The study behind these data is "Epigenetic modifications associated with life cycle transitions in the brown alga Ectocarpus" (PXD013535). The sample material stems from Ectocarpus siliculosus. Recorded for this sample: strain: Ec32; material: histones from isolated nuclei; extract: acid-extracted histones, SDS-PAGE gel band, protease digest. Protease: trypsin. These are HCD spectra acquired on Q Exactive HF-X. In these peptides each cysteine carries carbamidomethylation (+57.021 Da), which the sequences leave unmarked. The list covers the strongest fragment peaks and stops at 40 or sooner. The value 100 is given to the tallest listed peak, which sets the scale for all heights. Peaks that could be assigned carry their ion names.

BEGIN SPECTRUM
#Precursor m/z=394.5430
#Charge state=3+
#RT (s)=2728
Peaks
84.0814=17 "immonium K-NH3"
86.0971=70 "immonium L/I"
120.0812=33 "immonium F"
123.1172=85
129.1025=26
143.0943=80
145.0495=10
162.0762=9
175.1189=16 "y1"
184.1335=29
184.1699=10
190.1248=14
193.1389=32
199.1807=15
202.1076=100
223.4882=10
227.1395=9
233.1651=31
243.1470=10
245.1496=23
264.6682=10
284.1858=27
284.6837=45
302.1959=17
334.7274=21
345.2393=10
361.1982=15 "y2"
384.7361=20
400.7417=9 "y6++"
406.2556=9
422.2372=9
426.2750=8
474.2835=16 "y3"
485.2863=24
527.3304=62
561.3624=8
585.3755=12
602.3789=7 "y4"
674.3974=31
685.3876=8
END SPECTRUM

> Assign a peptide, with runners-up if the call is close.
M[Oxidation]FSPTKIWR
Chance of being right: 0.99

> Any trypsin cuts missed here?
No cut occurred after K6, so the count is 1.

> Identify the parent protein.
Large ribosomal subunit protein uL4 C-terminal domain-containing protein (Esi_0454_0002, D7G1N6), residues 99 to 107.

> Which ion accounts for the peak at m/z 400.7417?
m/z 400.7417 is assigned as y6++, that is, the last 6 residues (PTKIWR), charge 2+.